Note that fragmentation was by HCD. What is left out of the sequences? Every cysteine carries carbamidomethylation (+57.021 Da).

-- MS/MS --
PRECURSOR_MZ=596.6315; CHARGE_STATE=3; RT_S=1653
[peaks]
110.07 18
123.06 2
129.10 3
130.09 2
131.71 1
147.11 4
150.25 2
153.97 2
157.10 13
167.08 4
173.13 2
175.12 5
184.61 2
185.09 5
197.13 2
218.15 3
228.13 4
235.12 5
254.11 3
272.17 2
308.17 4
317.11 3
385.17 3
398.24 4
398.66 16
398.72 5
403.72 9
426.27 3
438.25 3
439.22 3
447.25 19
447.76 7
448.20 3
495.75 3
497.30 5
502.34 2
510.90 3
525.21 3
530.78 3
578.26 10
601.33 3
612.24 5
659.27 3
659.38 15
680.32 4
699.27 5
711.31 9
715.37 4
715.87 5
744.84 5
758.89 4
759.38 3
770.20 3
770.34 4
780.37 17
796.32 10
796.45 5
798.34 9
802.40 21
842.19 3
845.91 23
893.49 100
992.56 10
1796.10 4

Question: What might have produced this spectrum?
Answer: PSSSGGDAHVPHGSQVIR
Assignment confidence: almost certain, 99%

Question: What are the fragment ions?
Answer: y8 (893.49); y17 2+ (845.91); y16 2+ (802.40); y8 2+ (447.25); immonium H (110.07); b9 2+ (398.66); y6 (659.38); a2 (157.10); y9 (992.56); b9 (796.32); y1 (175.12); internal-PH (235.12); b2 (185.09); y7 2+ (398.72); y14 2+ iso1 (715.87); y7 (796.45); y14 2+ (715.37); b2-H2O (167.08); internal-QV (228.13); internal-AHV (308.17); y15 2+ (758.89); b8 (659.27); b10 2+ (448.20); y8-H2O 2+ (438.25); b3-H2O (254.11); internal-SGGD (317.11); internal-VP (197.13)